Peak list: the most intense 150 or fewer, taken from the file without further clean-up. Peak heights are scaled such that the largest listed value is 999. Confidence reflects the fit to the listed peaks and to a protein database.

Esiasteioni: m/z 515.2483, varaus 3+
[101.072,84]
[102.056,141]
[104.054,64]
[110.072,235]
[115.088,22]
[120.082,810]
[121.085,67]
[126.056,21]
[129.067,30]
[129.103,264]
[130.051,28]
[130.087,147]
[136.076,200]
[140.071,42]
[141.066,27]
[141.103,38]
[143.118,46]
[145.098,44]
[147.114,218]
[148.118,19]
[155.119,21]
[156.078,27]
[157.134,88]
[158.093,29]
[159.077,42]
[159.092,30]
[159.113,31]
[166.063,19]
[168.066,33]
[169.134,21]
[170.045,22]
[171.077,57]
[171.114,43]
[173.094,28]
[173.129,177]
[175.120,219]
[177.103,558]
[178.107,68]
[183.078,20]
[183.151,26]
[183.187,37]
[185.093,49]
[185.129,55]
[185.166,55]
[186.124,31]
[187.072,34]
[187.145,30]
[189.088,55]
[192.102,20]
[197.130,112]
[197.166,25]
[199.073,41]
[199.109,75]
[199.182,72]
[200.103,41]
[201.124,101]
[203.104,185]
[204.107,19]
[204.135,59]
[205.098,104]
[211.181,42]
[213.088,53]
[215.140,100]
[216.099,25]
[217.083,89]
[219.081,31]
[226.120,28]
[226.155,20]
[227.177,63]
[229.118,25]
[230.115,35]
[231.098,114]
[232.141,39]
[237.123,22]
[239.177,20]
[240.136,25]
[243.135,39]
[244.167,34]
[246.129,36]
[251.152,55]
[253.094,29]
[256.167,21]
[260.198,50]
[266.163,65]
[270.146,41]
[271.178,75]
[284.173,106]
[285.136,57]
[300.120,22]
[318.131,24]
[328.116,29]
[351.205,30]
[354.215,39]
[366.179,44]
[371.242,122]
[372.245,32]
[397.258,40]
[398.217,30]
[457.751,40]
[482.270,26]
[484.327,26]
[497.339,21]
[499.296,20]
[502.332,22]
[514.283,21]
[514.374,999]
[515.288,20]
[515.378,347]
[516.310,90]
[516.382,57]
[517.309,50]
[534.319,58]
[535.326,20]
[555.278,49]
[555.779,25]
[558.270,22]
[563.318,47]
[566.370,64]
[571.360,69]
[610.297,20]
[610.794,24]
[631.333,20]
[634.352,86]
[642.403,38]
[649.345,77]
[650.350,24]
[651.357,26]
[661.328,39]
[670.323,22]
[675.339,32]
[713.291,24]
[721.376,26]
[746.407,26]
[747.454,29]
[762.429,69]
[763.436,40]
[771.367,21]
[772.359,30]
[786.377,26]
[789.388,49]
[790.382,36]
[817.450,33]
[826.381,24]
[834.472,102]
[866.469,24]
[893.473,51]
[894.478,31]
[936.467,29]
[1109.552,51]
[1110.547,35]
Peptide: GFTESEMLDHLHK, confident, 99%
Modified residues: none | Precursor error: +6.1 ppm | Intensity explained: 36% | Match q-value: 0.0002 | Neutral mass: 1542.723 Da
What each peak is: 102.056 [immonium E], 104.054 [immonium M], 110.072 [immonium H], 120.082 [immonium F], 121.085 [immonium F iso1], 129.103 [y1-H2O], 130.087 [y1-NH3], 147.114 [y1], 148.118 [y1 iso1], 177.103 [a2], 178.107 [a2 iso1], 205.098 [b2], 266.163 [y2-H2O], 284.173 [y2], 300.120 [TES-H2O internal], 318.131 [TES internal], 366.179 [LDH internal], 397.258 [y3], 516.310 [y4-H2O], 517.309 [y4-H2O iso1], 534.319 [y4], 535.326 [y4 iso1], 555.278 [y9++], 555.779 [y9++ iso1], 610.794 [y10-H2O++], 631.333 [y5-H2O], 649.345 [y5], 650.350 [y5 iso1], 670.323 [y11++], 762.429 [y6], 763.436 [y6 iso1], 893.473 [y7], 894.478 [y7 iso1], 1109.552 [y9], 1110.547 [y9 iso1]

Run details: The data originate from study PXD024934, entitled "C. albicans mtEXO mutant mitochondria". The sample was sourced from Candida albicans. Sample conditions: material: isolated mitochondria; extract: FASP trypsin digest. Proteolysis: trypsin. Instrument: LTQ Orbitrap Elite; fragmentation: HCD.